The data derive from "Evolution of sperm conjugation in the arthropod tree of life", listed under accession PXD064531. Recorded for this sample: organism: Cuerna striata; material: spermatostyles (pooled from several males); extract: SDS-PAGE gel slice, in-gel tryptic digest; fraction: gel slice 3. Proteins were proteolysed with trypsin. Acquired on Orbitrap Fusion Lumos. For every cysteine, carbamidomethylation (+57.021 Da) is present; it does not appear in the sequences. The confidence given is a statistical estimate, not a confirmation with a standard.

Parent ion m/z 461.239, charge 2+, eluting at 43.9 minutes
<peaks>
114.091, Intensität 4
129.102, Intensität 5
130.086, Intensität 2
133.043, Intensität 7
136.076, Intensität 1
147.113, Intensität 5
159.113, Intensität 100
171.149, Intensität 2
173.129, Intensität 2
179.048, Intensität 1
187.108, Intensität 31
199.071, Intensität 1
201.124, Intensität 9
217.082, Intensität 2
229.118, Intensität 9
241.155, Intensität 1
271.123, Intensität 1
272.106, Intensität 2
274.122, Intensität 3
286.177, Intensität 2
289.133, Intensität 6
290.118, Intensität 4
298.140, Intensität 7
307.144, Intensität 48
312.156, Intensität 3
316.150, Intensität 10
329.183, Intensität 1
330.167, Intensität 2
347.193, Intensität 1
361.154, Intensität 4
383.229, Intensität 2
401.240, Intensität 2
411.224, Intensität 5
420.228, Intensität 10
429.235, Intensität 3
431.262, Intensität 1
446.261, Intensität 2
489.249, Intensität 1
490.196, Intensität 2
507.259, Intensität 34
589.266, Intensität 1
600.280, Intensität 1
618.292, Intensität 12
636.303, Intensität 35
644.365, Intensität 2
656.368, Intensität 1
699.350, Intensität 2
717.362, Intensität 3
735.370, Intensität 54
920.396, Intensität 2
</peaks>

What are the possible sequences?
SVVESLCK (secure)

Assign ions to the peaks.
147.113,y1
307.144,y2
420.228,y3
507.259,y4
636.303,y5
735.370,y6
187.108,b2
286.177,b3
129.102,y1-H2O
130.086,y1-NH3
289.133,y2-H2O
290.118,y2-NH3
489.249,y4-H2O
618.292,y5-H2O
717.362,y6-H2O
159.113,a2
173.129,SL-CO internal
199.071,ES-H2O internal
201.124,SL internal
217.082,ES internal
229.118,VE internal
274.122,LC internal
298.140,VES-H2O internal
312.156,ESL-H2O internal
316.150,VES internal
330.167,ESL internal
361.154,SLC internal
429.235,VESL internal
490.196,ESLC internal
133.043,imm C(cam)

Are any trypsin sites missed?
None were missed.

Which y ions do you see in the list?
y1, y2, y3, y4, y5 and y6.